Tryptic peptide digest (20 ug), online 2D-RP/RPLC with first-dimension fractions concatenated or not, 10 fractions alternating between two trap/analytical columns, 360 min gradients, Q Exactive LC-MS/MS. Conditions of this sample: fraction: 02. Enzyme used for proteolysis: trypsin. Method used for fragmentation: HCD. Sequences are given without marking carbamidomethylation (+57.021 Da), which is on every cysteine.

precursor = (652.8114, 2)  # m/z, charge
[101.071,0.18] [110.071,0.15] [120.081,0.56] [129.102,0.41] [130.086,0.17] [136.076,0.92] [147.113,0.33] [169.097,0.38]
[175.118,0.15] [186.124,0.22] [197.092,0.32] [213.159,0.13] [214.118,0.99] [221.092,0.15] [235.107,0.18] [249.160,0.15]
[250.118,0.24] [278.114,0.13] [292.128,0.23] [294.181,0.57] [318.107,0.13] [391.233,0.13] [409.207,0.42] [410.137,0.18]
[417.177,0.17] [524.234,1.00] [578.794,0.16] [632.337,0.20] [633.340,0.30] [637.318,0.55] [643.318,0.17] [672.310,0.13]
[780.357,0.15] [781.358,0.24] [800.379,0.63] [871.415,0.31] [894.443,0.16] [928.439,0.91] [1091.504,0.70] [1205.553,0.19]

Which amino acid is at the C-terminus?
Lysine (K)

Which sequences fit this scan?
VNYGAYIN[Deamidated]DFK
How sure: high, 99%
Other possibilities: -

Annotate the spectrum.
120.081 immonium F, 129.102 y1-H2O, 130.086 y1-NH3, 136.076 immonium Y, 147.113 y1, 186.124 a2, 197.092 b2-NH3, 214.118 b2, 221.092 internal YG, 235.107 internal AY, 250.118 internal NY-CO, 278.114 internal NY, 292.128 internal YGA, 294.181 y2, 409.207 y3, 417.177 b4-NH3, 524.234 y4, 637.318 y5, 800.379 y6, 871.415 y7, 928.439 y8, 1091.504 y9, 1205.553 y10

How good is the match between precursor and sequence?
The error is -0.2 ppm, given a calculated m/z of 652.8115.

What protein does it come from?
Beta-galactosidase (GLB1, P16278), residues 483 to 493.

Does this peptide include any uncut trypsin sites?
No missed cleavages.

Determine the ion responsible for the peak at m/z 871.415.
m/z 871.415 is identified as y7, representing the last 7 residues (AYINDFK), charge 1+.